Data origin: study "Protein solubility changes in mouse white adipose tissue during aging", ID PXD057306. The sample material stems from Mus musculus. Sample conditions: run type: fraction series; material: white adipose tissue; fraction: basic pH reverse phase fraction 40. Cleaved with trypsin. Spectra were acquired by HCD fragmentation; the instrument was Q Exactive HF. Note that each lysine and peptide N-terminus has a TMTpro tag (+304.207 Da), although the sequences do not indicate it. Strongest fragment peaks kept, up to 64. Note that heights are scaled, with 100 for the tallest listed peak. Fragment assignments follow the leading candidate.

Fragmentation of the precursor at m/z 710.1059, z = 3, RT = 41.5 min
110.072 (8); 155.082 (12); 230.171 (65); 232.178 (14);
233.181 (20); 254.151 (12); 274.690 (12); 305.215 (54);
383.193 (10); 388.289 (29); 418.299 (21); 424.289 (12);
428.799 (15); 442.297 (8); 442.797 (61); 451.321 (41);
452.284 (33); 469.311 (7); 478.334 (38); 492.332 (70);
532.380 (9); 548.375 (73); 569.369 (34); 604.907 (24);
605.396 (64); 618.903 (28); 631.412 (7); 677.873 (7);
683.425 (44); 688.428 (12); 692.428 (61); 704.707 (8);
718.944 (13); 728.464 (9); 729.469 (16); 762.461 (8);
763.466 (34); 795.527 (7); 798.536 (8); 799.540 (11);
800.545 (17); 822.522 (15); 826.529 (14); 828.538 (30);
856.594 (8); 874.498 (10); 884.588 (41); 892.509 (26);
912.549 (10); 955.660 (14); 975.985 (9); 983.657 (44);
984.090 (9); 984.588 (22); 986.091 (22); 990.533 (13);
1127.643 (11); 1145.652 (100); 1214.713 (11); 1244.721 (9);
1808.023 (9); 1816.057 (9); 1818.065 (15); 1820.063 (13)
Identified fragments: 155.082 -> int PG | 254.151 -> int VPG | 274.690 -> y2^2 | 305.215 -> whole tag | 383.193 -> int PGVE | 424.289 -> a1 | 442.797 -> b2^2 | 451.321 -> y1 | 452.284 -> b1 | 492.332 -> b3^2 | 532.380 -> int KV | 548.375 -> y2 | 569.369 -> b5^2 | 605.396 -> y3 | 618.903 -> b6^2 | 683.425 -> b7^2 | 692.428 -> y4 | 718.944 -> b8^2 | 762.461 -> b9^2 | 763.466 -> y5 | 856.594 -> a2 | 874.498 -> y6-18 | 884.588 -> b2 | 892.509 -> y6 | 955.660 -> a3 | 983.657 -> b3 | 1127.643 -> y9-18 | 1145.652 -> y9 | 1244.721 -> y10
Sequences that fit:
* FKVPGVEASGPK - high
Mods: only the fixed ones; Theoretical neutral mass: 2127.2874 Da; Error: +4.0 ppm; Share of listed intensity explained: 63%; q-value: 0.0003; Taxon: Mus musculus